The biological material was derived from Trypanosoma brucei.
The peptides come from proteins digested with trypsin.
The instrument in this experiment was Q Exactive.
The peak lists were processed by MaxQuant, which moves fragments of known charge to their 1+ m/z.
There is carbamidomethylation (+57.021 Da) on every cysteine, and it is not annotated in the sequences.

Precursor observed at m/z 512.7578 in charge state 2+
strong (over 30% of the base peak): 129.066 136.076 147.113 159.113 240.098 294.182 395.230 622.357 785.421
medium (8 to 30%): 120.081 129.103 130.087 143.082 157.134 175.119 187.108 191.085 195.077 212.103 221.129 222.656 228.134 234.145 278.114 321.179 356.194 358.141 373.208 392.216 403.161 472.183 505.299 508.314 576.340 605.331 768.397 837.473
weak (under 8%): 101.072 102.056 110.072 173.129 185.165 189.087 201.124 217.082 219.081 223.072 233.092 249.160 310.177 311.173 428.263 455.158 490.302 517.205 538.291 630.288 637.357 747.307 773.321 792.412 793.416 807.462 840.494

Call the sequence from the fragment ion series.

The neutral mass is 1023.501 Da for the 2+ precursor at m/z 512.7578.

y series (read from the C-terminus; start 19.018, water plus a proton):
y1 147.113: +128.095 = K
y2 294.182: +147.069 = F
y3 395.230: +101.048 = T
y4 508.314: +113.084 = L/I
y5 622.357: +114.043 = N
y6 785.421: +163.064 = Y
MH+ minus the last y ion: 239.09 = residues left unassigned

b ladder as read from the N-terminus, with a proton (1.007) as the base:
b 240.098: +239.091 = residues left unassigned
b 403.161: +163.063 = Y
b 517.205: +114.044 = N
b 630.288: +113.083 = L/I
Last b -> MH+ - H2O (whole peptide): 376.21 = residues left unassigned

These steps get as far as <239.091>YNLTFK, leaving the gaps open. Leu and Ile weigh the same, so both are written L.

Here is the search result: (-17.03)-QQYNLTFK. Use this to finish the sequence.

239.091 = (-17.03)-QQ (calculated 239.091)
Its calculated mass is 1023.503 Da, and the precursor gives 1023.501.

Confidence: very strong, 99%
Marked peaks:
- 101.072: Q immonium
- 120.081: F immonium
- 129.103: y1-H2O
- 130.087: y1-NH3
- 136.076: Y immonium
- 147.113: y1
- 212.103: a2
- 223.072: b2-NH3
- 228.134: NL internal
- 240.098: b2
- 278.114: YN internal
- 294.182: y2
- 395.230: y3
- 403.161: b3
- 490.302: y4-H2O
- 508.314: y4
- 517.205: b4
- 605.331: y5-NH3
- 622.357: y5
- 630.288: b5
- 768.397: y6-NH3
- 785.421: y6